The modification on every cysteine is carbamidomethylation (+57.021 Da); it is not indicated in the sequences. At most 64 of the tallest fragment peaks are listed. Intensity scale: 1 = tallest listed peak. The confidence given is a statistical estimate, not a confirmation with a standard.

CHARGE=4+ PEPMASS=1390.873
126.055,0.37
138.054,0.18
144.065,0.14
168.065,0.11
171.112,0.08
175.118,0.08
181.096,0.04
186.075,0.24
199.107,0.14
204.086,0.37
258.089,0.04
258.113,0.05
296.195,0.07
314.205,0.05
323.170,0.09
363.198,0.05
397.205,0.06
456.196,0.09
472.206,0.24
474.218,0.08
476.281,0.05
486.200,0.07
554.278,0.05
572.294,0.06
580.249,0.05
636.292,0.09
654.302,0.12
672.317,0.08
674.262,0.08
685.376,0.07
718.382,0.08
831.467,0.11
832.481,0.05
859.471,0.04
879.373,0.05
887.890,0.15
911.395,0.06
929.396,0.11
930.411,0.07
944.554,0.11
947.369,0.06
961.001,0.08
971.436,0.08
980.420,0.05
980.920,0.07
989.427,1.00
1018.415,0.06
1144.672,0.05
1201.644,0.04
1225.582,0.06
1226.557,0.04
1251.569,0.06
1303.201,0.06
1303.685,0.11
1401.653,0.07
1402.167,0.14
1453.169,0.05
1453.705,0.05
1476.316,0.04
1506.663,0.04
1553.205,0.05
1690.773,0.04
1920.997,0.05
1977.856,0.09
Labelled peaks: 204.086 [HexNAc], 186.075 [HexNAc-H2O], 138.054 [HexNAc fragment], 144.065 [HexNAc fragment], 944.554 [y8], 831.467 [y7], 168.065 [HexNAc-2H2O], 175.118 [y1], 718.382 [y6], 685.376 [b6], 296.195 [b3-H2O], 1303.201 [Y1++], 314.205 [b3], 476.281 [y4], 1144.672 [y10], 363.198 [y3], 1201.644 [Y0++], 859.471 [y16++]
Plausible peptides:
  LSLLEEPGNGTFTVILNQLTSR with an N-glycan of about 3156 Da, composition not settled, taking the precursor as the M+2 isotope peak [good, 90%]
Observed mass: 5559.463 Da

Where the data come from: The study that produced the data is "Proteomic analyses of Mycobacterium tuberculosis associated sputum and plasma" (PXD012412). Species in the dataset: Mycobacterium tuberculosis and Homo sapiens. The sample: extract: FASP tryptic digest. Enzyme used for proteolysis: trypsin. The instrument in this experiment was Q Exactive; ions were fragmented by HCD.